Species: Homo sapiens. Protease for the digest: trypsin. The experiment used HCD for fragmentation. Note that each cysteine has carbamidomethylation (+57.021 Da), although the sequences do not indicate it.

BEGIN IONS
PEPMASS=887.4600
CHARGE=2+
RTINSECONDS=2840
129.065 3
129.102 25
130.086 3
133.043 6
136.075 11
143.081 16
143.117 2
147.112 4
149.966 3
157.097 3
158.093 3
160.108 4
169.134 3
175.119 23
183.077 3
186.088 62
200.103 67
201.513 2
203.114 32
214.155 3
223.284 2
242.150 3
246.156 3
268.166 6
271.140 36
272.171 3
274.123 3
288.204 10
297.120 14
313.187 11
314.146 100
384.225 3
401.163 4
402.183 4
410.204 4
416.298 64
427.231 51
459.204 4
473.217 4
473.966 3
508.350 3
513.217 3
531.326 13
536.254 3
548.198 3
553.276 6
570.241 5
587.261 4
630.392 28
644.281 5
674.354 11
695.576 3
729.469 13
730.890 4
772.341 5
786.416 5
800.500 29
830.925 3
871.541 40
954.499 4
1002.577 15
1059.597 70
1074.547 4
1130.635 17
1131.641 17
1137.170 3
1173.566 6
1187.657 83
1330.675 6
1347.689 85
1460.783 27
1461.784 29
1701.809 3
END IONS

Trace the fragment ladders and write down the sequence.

The uncharged mass of the precursor at m/z 887.4600 (2+) is 1772.905 Da.

From a start of water plus a proton (19.018), the y ions read from the C-terminal end:
y1 175.119: +156.101 = R
y2 288.204: +113.085 = L/I
y3 416.298: +128.094 = K
y4 531.326: +115.028 = D
y5 630.392: +99.066 = V
y6 729.469: +99.077 = V
y7 800.500: +71.031 = A
y8 871.541: +71.041 = A
y9 1002.577: +131.036 = M
y10 1059.597: +57.020 = G
y11 1130.635: +71.038 = A
y12 1187.657: +57.022 = G
y13 1347.689: +160.032 = C(+57.02)
y14 1460.783: +113.094 = L/I
MH+ exceeds the last y ion by 313.13, corresponding to an open gap

Reading the b ions from the N-terminus, with a proton (1.007) as the start:
b2 186.088: +185.081 = a gap that may be A + N, or G + Q (this step gives no order)
b3 314.146: +128.058 = Q
b4 427.231: +113.085 = L/I
b5 587.261: +160.030 = C(+57.02)
b6 644.281: +57.020 = G
b? 772.341: +128.060 = a gap that may be Q, or A + G (this step gives no order)

Result: [gap 185.081]QLCGAGMAAVVDKLR, incomplete where a mass is shown. I and L are not distinguished.

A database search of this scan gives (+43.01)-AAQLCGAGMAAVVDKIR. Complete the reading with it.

The gap of 185.081 is (+43.01)-AA, calculated 185.080.
Whole peptide: calculated 1772.903 Da, measured 1772.905.

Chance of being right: 0.99
Labelled peaks: internal GA at 129.07, imm. C(cam) at 133.04, internal AA at 143.08, a_2 at 158.09, y_1 at 175.12, b_2 at 186.09, internal AQ at 200.10, internal QL-28 at 214.16, internal QL at 242.15, internal LC at 274.12, y_2 at 288.20, b_3-17 at 297.12, internal AQL at 313.19, b_3 at 314.15, internal QLC at 402.18, b_4-17 at 410.20, y_3 at 416.30, b_4 at 427.23, internal QLCG at 459.20, internal AQLC at 473.22, y_4 at 531.33, b_5 at 587.26, y_5 at 630.39, b_6 at 644.28, y_13^2 at 674.35, y_6 at 729.47, y_14^2 at 730.89, b_8 at 772.34, y_7 at 800.50, y_8 at 871.54, y_9 at 1002.58, y_10 at 1059.60, y_11 at 1130.64, y_11 isotope at 1131.64, y_12 at 1187.66, y_13 at 1347.69, y_14 at 1460.78, y_14 isotope at 1461.78